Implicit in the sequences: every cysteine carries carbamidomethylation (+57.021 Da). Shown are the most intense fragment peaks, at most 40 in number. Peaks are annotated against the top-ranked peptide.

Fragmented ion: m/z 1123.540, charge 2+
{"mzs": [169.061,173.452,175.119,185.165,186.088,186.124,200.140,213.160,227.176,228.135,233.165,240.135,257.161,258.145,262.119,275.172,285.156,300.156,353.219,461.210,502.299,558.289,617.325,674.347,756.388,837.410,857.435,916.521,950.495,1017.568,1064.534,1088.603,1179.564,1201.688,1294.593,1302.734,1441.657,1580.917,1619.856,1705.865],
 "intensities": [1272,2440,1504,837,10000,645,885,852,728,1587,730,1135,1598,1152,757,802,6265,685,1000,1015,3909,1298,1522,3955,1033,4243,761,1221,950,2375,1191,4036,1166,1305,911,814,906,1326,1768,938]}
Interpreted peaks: y2 +QK (275.172); y5 +GGL (502.299); y6 +D (617.325); y7 +G (674.347); y8 +Y (837.410); y9 +I (950.495); y10 +N (1064.534); b2 +AN (186.088); b3 +V (285.156); y2-NH3 (258.145); b2-NH3 (169.061); a3 (257.161); int VI-CO (185.165); int NI-CO (200.140); int VI (213.160); int NI (228.135)
Match: ANVIGTSYFDNNIYGDGGLQK
Assignment confidence: 0.90
Next best: none in contention
Mods: none
Formula: C99H148N26O34
Theoretical neutral mass: 2245.0651 Da
Cleavages seen: 9 of 20
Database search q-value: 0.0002
Organism: Fusobacterium nucleatum
Stretches of unproven order: A1-N2, I4-N11, G17-L19, Q20-K21

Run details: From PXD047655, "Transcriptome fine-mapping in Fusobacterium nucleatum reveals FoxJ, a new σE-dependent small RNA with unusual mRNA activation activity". This sample is of Fusobacterium nucleatum subsp. nucleatum ATCC 23726 origin. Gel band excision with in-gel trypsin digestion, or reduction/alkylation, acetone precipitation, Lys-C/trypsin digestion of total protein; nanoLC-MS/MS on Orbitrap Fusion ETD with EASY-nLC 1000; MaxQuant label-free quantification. Conditions of this sample: strain: ATCC 23726; material: cells; genome: NZ_CP028109.1. The enzyme used for digestion was trypsin. Fragmentation was carried out by HCD, with Orbitrap Fusion as the instrument.